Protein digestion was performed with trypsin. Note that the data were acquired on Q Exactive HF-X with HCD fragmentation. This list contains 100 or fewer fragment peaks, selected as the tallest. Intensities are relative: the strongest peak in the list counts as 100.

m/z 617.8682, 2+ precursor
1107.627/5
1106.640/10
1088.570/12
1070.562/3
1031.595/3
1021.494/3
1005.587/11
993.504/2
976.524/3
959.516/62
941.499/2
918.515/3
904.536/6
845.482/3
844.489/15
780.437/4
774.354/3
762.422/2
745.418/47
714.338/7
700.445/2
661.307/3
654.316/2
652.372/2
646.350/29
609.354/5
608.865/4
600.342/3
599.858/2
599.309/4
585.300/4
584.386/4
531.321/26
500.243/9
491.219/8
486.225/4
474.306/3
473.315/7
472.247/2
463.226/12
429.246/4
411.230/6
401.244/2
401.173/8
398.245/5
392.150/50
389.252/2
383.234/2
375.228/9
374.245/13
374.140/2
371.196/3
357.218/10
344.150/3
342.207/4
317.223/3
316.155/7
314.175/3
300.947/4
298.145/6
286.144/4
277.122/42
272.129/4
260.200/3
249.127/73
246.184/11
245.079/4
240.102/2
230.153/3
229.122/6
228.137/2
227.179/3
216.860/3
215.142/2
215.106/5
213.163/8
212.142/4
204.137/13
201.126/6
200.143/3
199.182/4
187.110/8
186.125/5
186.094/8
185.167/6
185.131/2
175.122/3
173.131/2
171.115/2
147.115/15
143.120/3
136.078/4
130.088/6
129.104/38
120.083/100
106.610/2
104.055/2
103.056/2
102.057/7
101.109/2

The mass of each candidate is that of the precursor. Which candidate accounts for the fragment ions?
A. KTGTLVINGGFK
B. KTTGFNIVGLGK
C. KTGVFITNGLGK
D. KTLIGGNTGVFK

Answer: B

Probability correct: 99%
Peak identities:
| m/z | ion |
|---|---|
| 101.109 | a1 |
| 120.083 | immonium F |
| 129.104 | y1-H2O |
| 130.088 | y1-NH3 |
| 147.115 | y1 |
| 186.125 | y2-H2O |
| 187.110 | y2-NH3 |
| 204.137 | y2 |
| 212.142 | b2-H2O |
| 228.137 | internal-GLG |
| 230.153 | b2 |
| 314.175 | b3-NH3 |
| 317.223 | y3 |
| 357.218 | y4-NH3 |
| 371.196 | b4-NH3 |
| 374.245 | y4 |
| 473.315 | y5 |
| 608.865 | precursor-H2O++ |
| 609.354 | precursor-NH3++ |
| 700.445 | y7 |
| 762.422 | b7 |
| 904.536 | y9 |
| 918.515 | b9 |
| 1005.587 | y10 |
| 1031.595 | b10 |
| 1106.640 | y11 |
Probably mixed in: FEDVVDGVEVK (2+, m/z 618.32): y2 246.184, b2 277.122, y3 375.228, b3 392.150, b4 491.219, y5 531.321, y6 646.350, y7 745.418, y8 844.489, y9 959.516